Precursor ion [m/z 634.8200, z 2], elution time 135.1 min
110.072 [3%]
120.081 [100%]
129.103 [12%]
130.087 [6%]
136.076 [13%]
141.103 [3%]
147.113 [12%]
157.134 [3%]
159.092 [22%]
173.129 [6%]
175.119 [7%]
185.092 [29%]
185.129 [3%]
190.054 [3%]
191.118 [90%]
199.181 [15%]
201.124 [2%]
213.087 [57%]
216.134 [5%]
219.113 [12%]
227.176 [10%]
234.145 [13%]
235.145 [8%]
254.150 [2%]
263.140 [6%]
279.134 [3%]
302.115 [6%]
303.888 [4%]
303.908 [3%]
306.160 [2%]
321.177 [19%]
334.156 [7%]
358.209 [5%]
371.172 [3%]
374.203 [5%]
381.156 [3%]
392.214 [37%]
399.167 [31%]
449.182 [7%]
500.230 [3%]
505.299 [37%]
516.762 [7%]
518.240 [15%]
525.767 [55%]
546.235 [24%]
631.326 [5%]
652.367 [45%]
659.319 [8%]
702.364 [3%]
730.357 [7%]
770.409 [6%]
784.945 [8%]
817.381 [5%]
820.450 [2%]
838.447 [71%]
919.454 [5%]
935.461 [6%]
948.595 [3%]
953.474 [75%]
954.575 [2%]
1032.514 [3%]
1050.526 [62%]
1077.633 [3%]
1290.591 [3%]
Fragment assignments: 147.11 is y1 | 234.15 is y2 | 321.18 is y3 | 392.21 is y4 | 505.30 is y5 | 652.37 is y6 | 838.45 is y7 | 953.47 is y8 | 1050.53 is y9 | 525.77 is y9^2 | 219.11 is b2 | 129.10 is y1-18 | 130.09 is y1-17 | 216.13 is y2-18 | 374.20 is y4-18 | 935.46 is y8-18 | 1032.51 is y9-18 | 516.76 is y9-18^2 | 191.12 is a2 | 157.13 is internal-IA-28 | 185.09 is internal-PD-28 | 185.13 is internal-IA | 213.09 is internal-PD | 302.12 is internal-DW | 306.16 is internal-WF-28 | 334.16 is internal-WF | 399.17 is internal-PDW | 449.18 is internal-DWF | 546.24 is internal-FPDW | 659.32 is internal-PDWFI | 730.36 is internal-PDWFIA | 120.08 is immonium F | 159.09 is immonium W
Peptide: AFPDWFIASSK, 99%
Molecular formula: C62H85N13O16
Theoretical neutral mass: 1267.6237 Da
Precursor error: +1.4 ppm
Explained intensity: 84%
Organism: Homo sapiens

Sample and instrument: Organism(s): Homo sapiens. The sample: material: stimulated saliva; extract: LysC and trypsin digest; method: nano-LC C18 reversed phase, Q Exactive HF, top12 DDA HCD. MS2 fragmentation method: HCD.